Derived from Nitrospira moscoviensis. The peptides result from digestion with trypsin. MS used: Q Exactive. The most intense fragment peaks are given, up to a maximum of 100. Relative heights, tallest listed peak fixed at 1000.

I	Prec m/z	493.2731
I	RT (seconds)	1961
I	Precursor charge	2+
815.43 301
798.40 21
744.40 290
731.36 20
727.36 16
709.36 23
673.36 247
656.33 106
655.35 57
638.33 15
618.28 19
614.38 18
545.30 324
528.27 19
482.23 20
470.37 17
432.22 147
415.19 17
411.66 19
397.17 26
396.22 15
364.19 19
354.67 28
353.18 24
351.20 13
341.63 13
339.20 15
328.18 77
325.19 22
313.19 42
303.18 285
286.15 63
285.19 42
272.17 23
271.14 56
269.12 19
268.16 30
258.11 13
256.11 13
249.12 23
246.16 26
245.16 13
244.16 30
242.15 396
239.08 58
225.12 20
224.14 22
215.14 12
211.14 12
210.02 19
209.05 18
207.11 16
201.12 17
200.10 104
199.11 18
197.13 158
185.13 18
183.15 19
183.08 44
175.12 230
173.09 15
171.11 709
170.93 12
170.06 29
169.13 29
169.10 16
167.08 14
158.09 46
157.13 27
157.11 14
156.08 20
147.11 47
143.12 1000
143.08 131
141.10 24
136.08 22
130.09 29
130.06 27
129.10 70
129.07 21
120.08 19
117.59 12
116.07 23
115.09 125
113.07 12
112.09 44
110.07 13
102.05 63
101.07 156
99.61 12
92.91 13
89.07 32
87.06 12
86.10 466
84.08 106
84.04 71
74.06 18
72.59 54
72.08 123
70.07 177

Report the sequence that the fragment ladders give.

Precursor: m/z 493.2731; charge: 2+; neutral mass: 984.532 Da.

y series read C-terminus first; origin at water plus a proton (19.018):
y1 175.12: +156.10 = R
y2 303.18: +128.06 = Q
y3 432.22: +129.04 = E
y4 545.30: +113.08 = L/I
y5 673.36: +128.06 = Q
y6 744.40: +71.04 = A
y7 815.43: +71.03 = A
Taking the last y ion from MH+ leaves 170.11 = tentatively A + V, or G + L/I, order unknown

Reading from the N-terminal end, the b series starts at a proton (1.007):
b2 171.11: +170.10 = tentatively A + V, or G + L/I, order unknown
b3 242.15: +71.04 = A
b4 313.19: +71.04 = A

These steps get as far as {170.10}AAQLEQR, leaving the gaps open. Read L as L or I.

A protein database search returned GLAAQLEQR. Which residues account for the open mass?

GL accounts for the 170.10 gap (calc. 170.106).
Total: 984.535 Da calculated, 984.532 Da from the precursor.

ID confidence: 99%
Marked peaks: y(1) (175.12) | y(2) (303.18) | y(3) (432.22) | y(4) (545.30) | y(5) (673.36) | y(6) (744.40) | y(7) (815.43) | b(2) (171.11) | b(3) (242.15) | b(4) (313.19) | y(1)-H2O (157.11) | y(1)-NH3 (158.09) | y(2)-NH3 (286.15) | y(3)-NH3 (415.19) | y(4)-NH3 (528.27) | y(5)-H2O (655.35) | y(5)-NH3 (656.33) | y(5)-H2O++ (328.18) | y(6)-NH3++ (364.19) | y(7)-NH3 (798.40) | b(3)-H2O (224.14) | a(2) (143.12) | a(4) (285.19) | internal AA-CO (115.09) | internal AA (143.08) | internal LA-CO (157.13) | internal LA (185.13) | internal AQ (200.10) | internal EQ (258.11) | internal AAQ (271.14) | imm E-H2O (84.04) | imm L/I (86.10) | imm Q (101.07) | imm E (102.05) | imm R-NH3 (112.09)